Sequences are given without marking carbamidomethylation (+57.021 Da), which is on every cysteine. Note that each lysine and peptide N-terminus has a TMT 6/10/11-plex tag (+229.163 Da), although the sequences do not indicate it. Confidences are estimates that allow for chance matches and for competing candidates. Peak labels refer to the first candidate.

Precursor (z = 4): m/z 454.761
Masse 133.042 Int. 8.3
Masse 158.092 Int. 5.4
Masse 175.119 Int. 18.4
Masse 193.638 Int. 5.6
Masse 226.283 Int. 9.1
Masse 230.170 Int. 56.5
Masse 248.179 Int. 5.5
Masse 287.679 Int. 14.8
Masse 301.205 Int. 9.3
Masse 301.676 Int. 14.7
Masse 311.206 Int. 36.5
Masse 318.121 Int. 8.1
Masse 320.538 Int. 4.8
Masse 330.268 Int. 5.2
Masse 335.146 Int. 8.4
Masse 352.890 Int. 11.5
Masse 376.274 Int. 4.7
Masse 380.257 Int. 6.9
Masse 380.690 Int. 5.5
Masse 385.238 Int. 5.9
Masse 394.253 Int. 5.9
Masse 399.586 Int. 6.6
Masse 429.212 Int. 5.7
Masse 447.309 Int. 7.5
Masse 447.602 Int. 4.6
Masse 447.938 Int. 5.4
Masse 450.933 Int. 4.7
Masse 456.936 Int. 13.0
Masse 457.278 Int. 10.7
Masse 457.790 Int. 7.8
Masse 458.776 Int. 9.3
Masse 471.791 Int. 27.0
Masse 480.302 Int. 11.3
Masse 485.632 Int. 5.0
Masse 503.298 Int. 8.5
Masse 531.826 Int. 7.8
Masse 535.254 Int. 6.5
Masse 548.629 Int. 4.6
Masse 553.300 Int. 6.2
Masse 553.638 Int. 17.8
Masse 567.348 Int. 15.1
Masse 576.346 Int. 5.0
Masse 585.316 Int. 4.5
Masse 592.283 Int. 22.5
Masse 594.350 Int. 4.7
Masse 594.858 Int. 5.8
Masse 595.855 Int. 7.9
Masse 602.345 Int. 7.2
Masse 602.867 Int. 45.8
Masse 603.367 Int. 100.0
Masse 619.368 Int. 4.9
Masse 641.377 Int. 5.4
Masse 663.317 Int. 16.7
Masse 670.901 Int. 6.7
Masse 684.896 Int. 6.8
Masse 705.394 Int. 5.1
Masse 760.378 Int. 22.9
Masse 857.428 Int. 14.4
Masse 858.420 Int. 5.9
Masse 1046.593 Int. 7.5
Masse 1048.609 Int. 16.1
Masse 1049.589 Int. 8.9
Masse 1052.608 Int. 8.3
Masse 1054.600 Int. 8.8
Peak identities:
cleaved tag: 230.170
b(4)-NH3^2+: 471.791
y(7): 760.378
y(5): 592.283
y(1): 175.119
y(6): 663.317
b(3)^2+: 301.676
y(8): 857.428
b(9)^3+: 456.936
b(5)^3+: 352.890
b(4)^2+: 480.302
y(2): 335.146
imm. C(cam): 133.042
y(2)-NH3: 318.121
b(3): 602.345
b(9)^2+: 684.896
y(4): 535.254
b(6)^3+: 385.238
y(8)^2+: 429.212
b(1)^2+: 193.638
y(7)^2+: 380.690
b(8)^2+: 641.377
y(1)-NH3: 158.092
b(4)^3+: 320.538
b(3)-NH3: 585.316
Likeliest peptide: RSEKPPAGSICR
Posterior probability: 99%
Chemical formula: C71[13C]8H136N22[15N]2O22S | Bond coverage: 10 of 11 | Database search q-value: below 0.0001 | Taxon: Homo sapiens | Measured neutral mass: 1815.015 Da

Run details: Sample: Homo sapiens. The sample: strain: SaOS-2; material: osteosarcoma cells; tmt mix: MST4 overexpression and empty vector control, three replicates each. Protease: trypsin. Acquisition: HCD on Orbitrap Fusion.